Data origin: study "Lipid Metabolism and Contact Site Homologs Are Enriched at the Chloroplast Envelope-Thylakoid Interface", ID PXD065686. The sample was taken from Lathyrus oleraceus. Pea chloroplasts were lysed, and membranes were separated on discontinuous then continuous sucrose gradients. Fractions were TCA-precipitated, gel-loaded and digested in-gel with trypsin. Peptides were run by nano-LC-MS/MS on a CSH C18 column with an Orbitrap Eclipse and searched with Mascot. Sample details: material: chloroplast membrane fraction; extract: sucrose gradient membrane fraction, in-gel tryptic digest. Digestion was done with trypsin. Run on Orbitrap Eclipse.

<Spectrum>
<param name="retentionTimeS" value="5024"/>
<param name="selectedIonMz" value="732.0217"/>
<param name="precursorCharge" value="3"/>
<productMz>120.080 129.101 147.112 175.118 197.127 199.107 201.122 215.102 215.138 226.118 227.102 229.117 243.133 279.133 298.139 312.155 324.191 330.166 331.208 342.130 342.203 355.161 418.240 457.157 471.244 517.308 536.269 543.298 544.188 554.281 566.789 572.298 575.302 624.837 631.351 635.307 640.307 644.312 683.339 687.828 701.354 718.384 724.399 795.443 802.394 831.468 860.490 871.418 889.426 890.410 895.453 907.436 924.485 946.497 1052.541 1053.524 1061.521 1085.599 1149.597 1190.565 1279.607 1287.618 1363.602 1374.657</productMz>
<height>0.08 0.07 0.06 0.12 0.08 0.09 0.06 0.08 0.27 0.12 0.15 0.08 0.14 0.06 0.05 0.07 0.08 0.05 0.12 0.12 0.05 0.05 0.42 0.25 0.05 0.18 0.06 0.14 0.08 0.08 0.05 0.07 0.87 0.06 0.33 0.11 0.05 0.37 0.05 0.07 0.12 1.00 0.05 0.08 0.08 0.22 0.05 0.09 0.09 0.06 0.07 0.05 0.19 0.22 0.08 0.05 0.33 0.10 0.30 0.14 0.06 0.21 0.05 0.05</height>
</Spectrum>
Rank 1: EIVETFTSPEDDLSNVSGVR [confident, 99%]
Modified residues: none
Calculated mass: 2193.0437 Da
Precursor error: -0.2 ppm
Cleavages seen: 16 of 19
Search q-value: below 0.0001
Residues the ladder does not order: E1-I2, F6-T7, G18-V19
Ions assigned:
y1	175.118
y3	331.208
y4	418.240
y5	517.308
y6	631.351
y7	718.384
y8	831.468
y9	946.497
y10	1061.521
y11	1190.565
y12	1287.618
y12^2+	644.312
y13	1374.657
y13^2+	687.828
b2	243.133
b3	342.203
b4	471.244
b5	572.298
b8	907.436
b12	1363.602
y12-18^2+	635.307
b3-18	324.191
b5-18	554.281
b6-18	701.354
b7-18	802.394
b8-18	889.426
a2	215.138
internal PE-28	199.107
internal LS	201.122
internal PE	227.102
internal VE	229.117
internal VET-18	312.155
internal VET	330.166
internal PED	342.130
internal PEDD	457.157
imm F	120.080